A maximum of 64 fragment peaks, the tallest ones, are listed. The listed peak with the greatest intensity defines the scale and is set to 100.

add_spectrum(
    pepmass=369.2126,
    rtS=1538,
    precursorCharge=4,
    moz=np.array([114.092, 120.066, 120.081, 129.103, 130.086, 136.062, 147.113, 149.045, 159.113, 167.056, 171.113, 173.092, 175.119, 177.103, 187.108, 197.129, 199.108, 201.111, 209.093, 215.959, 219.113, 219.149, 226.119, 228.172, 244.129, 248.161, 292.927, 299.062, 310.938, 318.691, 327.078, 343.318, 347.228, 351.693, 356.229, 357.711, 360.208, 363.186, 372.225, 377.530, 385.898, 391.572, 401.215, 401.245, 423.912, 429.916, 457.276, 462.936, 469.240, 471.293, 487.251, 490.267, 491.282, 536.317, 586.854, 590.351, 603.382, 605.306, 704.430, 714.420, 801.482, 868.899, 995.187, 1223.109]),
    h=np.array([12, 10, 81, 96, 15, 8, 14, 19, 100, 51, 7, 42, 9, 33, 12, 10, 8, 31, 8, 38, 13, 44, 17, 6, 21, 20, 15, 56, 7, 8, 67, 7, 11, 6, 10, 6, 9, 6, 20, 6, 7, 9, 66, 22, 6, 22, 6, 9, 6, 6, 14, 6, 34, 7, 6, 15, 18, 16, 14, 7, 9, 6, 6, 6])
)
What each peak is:
147.11,y1 +K
248.16,y2 +T
347.23,y3 +V
159.11,y4^3 +K
603.38,y6 +GA
704.43,y7 +T
801.48,y8 +P
401.25,y8^2
586.85,y11^2 +KKD
391.57,y11^3
429.92,y12^3 +D
462.94,y13^3 +V
187.11,b2 +SV
129.10,y1-H2O
130.09,y1-NH3
356.23,GAKV internal
372.23,DKK internal
471.29,VDKK internal
487.25,DKKD internal
Rank 1: SVDKKDPTGAKVTK [firm]
Modifications: none
Elemental formula: C63H112N18O22
Theoretical neutral mass: 1472.8199 Da
Error: +1.0 ppm
Explained intensity: 33%
Bond coverage: 10 of 13
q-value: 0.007

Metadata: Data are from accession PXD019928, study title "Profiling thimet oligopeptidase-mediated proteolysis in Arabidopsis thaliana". This one is from Arabidopsis thaliana. The sample: strain: Col-0; material: leaf (rosette); time: 6 weeks; extract: TCA/acetone extract, SCX peptide enrichment. Proteins were digested with trypsin. Data were collected on Q Exactive HF-X.